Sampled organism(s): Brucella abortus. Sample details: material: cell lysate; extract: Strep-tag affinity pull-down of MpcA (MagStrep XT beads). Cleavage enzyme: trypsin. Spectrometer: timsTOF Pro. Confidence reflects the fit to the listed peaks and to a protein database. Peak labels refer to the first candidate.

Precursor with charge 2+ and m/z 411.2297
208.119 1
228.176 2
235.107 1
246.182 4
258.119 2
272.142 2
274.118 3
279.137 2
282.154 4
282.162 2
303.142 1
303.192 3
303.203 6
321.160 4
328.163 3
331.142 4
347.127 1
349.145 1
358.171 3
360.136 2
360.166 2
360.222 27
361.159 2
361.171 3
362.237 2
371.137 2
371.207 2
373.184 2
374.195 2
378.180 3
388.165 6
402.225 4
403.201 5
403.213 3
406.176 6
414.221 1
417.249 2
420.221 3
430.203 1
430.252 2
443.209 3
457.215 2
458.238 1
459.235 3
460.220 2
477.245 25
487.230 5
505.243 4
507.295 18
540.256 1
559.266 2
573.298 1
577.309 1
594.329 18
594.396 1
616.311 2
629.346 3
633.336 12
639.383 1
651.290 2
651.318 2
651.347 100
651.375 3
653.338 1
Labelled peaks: 235.107 (int(SF)) | 246.182 (y2) | 303.203 (y3) | 360.222 (y4) | 402.225 (precursor-H2O(2+)) | 507.295 (y5) | 594.329 (y6) | 633.336 (y7-H2O) | 651.347 (y7)
Match: GLGSFGGVK
Probability: 0.99
Mods: none
Molecular formula: C37H60N10O11
Explained intensity: 55%
Bonds covered: 6 of 8
Species: Brucella abortus
Neutral mass: 820.445 Da
Stretches of unproven order: G1-L2, V8-K9